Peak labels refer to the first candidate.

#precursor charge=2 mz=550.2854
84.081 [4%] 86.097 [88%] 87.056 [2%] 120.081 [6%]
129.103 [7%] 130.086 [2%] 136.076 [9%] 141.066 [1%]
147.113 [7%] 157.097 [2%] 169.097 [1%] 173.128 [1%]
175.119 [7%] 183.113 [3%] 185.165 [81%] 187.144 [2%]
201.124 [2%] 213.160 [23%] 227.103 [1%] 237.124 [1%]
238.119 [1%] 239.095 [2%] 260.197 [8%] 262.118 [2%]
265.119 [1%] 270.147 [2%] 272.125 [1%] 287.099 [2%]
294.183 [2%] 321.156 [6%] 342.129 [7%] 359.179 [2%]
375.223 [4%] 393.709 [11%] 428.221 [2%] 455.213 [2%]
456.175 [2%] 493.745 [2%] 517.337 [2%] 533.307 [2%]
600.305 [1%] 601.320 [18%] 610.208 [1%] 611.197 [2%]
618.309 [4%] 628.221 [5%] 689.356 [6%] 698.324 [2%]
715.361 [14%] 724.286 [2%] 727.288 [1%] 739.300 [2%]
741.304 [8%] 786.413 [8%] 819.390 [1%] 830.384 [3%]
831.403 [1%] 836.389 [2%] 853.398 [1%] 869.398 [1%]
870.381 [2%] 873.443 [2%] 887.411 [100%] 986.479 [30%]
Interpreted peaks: {"y1": 147.113, "y2": 260.197, "y3": 375.223, "y5": 601.320, "y6": 715.361, "y7": 830.384, "y8": 887.411, "y9": 986.479, "y9^2+": 493.745, "b2": 213.160, "y1-H2O": 129.103, "y1-NH3": 130.086, "y8-H2O": 869.398, "y8-NH3": 870.381, "a2": 185.165, "internal-VG": 157.097, "internal-PE": 227.103, "internal-VGD": 272.125, "internal-GDN": 287.099, "internal-PED": 342.129, "internal-PEDI": 455.213, "internal-DNPE": 456.175, "Imm-K-NH3": 84.081, "Imm-L/I": 86.097, "Imm-N": 87.056}
Possible sequences:
#1 IVGDNPEDIK, probability 0.99
Mods: none
Molecular formula: C47H78N12O18
Calculated monoisotopic mass: 1098.5557 Da
Cleavages seen: 8 of 9
Measured neutral mass: 1098.556 Da

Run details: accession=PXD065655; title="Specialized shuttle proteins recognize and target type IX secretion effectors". Species: Flavobacterium johnsoniae. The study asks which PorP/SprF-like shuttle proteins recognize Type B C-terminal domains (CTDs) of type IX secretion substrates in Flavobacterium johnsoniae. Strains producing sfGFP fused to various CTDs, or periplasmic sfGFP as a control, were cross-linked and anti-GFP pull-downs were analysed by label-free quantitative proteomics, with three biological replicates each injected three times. Sample conditions: strain: CJ1827 (streptomycin-resistant derivative of ATCC 17061); material: cell lysate; medium: Casitone Yeast Extract (CYE); extract: anti-GFP co-immunoprecipitation after DSSO cross-linking. Digested with trypsin. Instrument: Q Exactive Plus. Multiply charged fragments may be listed at their singly charged m/z, since the data were charge-deconvoluted.